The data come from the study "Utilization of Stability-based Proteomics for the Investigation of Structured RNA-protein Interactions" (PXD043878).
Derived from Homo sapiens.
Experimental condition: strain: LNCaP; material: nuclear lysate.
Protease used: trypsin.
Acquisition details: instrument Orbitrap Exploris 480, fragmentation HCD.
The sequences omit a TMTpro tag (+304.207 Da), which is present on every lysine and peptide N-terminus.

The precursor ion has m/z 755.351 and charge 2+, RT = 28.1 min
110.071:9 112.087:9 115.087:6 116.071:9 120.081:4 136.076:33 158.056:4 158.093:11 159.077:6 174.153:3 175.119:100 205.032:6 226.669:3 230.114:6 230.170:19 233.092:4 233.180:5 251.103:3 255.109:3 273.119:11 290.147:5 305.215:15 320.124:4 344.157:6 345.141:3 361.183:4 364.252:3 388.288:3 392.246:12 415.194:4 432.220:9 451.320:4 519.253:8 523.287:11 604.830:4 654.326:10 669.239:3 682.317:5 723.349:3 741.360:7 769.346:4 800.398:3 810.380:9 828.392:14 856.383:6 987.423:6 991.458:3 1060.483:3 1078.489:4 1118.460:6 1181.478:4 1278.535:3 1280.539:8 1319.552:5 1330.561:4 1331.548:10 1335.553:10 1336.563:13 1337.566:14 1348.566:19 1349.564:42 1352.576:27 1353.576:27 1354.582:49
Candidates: {"SMMSSYSAADR": "firm"}
Chemical formula: C55[13C]7H101N15[15N]2O22S2
Monoisotopic mass: 1508.6924 Da
Explained intensity: 52%
Protein's organism: Homo sapiens
Observed mass: 1508.687 Da
Peak annotations:
ion	m/z
imm(R-NH3)	112.087
imm(Y)	136.076
y1-NH3	158.093
internal-SA	159.077
y1	175.119
internal-SAA	230.114
internal-SY-H2O	233.092
internal-SY	251.103
y2-NH3	273.119
y2	290.147
cleaved tag	305.215
y3-NH3	344.157
internal-SAAD	345.141
y3	361.183
a1	364.252
b1	392.246
y4-NH3	415.194
y4	432.220
y5	519.253
b2	523.287
b3	654.326
y6	682.317
b4-H2O	723.349
b4	741.360
y7	769.346
a5	800.398
b5-H2O	810.380
b5	828.392
y8	856.383
y9	987.423
b6	991.458
b7-H2O	1060.483
b7	1078.489
y10	1118.460